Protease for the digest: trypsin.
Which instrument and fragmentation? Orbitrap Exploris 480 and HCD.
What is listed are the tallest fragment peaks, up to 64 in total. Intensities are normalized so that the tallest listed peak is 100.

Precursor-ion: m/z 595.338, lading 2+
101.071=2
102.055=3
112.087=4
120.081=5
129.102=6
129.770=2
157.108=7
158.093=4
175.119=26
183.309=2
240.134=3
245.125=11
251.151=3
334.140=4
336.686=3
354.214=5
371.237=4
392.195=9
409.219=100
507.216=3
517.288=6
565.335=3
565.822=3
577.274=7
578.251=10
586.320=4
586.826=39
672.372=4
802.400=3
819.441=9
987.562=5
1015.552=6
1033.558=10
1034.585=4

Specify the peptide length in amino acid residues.
9 amino acid residues.

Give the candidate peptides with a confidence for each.
RHIQHFPVR
Confidence: 95%

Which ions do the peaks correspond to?
y1 (175.12), y3 (371.24), y8 (1033.56), y8^2 (517.29), b5 (672.37), b5^2 (336.69), b6 (819.44), b8 (1015.55), y1-18 (157.11), y1-17 (158.09), y3-17 (354.21), b6-17 (802.40), a8 (987.56), precursor-17^2 (586.83), Imm-Q (101.07), Imm-R-17 (112.09), Imm-F (120.08)